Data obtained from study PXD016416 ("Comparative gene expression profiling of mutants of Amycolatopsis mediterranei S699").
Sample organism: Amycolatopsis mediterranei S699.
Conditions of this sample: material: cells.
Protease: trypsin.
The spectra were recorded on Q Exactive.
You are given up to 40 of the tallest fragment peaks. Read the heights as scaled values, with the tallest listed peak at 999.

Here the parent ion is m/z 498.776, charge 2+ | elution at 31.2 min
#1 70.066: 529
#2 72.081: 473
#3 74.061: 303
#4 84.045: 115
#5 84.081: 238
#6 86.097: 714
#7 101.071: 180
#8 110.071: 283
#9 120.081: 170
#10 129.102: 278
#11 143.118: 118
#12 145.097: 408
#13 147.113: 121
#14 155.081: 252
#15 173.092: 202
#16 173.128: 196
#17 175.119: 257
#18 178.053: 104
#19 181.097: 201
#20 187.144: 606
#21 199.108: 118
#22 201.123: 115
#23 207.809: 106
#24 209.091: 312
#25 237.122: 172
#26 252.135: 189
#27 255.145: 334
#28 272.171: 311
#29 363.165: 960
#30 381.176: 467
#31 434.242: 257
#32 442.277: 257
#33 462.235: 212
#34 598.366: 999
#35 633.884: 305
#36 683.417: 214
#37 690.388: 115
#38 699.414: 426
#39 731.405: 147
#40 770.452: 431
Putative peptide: EPATVGGLPR - 99%
Modifications: none; Monoisotopic mass: 995.5400 Da; Cleavages seen: 6 of 9; Measured neutral mass: 995.537 Da
Labelled peaks:
598.366 y6
86.097 immonium L/I
70.066 immonium P
72.081 immonium V
381.176 b4-H2O
770.452 y8
699.414 y7
145.097 AT-CO internal
255.145 y2-NH3
209.091 b2-H2O
272.171 y2
74.061 immonium T
175.119 y1
442.277 y4
155.081 AT-H2O internal
173.092 AT internal
173.128 TV-CO internal
199.108 a2
84.045 immonium E-H2O
201.123 TV internal